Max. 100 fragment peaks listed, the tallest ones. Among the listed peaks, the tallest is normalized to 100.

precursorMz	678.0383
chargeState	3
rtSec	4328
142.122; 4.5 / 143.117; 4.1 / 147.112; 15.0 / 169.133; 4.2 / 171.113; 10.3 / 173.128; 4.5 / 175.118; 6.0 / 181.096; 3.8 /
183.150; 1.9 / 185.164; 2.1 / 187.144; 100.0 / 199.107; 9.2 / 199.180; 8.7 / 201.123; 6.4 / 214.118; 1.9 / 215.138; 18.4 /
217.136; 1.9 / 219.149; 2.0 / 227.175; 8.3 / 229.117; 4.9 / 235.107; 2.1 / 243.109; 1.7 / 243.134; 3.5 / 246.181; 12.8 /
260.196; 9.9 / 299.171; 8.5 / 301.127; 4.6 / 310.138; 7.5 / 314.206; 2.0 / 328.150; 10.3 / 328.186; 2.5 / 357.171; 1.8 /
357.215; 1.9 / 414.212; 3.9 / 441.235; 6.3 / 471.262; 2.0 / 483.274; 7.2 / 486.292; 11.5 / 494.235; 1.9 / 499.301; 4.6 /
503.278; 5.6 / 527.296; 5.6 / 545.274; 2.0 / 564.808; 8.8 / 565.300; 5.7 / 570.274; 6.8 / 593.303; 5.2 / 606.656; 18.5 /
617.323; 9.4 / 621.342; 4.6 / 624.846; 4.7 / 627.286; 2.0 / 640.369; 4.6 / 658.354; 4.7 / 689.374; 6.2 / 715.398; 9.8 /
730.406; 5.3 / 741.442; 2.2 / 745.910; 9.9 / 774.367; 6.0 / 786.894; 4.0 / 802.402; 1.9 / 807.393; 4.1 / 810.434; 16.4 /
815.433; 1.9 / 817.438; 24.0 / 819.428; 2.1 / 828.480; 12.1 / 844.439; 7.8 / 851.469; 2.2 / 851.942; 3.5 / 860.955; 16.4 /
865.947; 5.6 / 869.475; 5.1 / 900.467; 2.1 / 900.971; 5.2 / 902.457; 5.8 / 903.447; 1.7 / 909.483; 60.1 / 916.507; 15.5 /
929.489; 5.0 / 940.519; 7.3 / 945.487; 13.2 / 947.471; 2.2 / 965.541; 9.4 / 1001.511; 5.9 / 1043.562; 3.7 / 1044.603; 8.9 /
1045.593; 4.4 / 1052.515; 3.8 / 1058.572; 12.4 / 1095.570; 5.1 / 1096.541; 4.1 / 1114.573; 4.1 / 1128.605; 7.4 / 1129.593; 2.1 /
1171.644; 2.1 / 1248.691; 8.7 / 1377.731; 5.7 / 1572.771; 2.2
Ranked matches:
- TIPTELEGFKVSLNGAEVK	99%
Modified residues: none
Elemental formula: C91H150N22O30
Calculated mass: 2031.0888 Da
Mass error: +2.1 ppm
Intensity explained: 58%
Precursor neutral mass: 2031.093 Da
Residues whose order the peaks leave open: T1-I2, G8-F9, G15-E17
Fragment annotation:
187.144 a(2)+
909.483 y(17)++
817.438 y(8)+
606.656 y(17)+++
215.138 b(2)+
810.434 y(15)++
860.955 y(16)++
916.507 y(9)+
147.112 y(1)+
246.181 y(2)+
328.150 internal PTE
171.113 internal PT-CO
745.910 y(14)++
617.323 y(6)+
199.107 internal PT
1044.603 y(10)+
1248.691 y(12)+
310.138 internal PTE-H2O
570.274 internal PTELE
201.123 internal SL
441.235 internal IPTE
689.374 y(13)++
1377.731 y(13)+
503.278 y(5)+
730.406 y(7)+
900.971 y(17)-NH3++
229.117 internal EV
624.846 y(12)++
173.128 internal SL-CO
181.096 internal PT-H2O
243.134 internal EL
357.215 y(3)-H2O+
243.109 internal NGA

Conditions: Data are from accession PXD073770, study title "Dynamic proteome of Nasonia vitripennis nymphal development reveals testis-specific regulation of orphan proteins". Biological source: Nasonia vitripennis. Peptides were generated by digestion with trypsin. Tandem mass spectra were obtained on Q Exactive HF.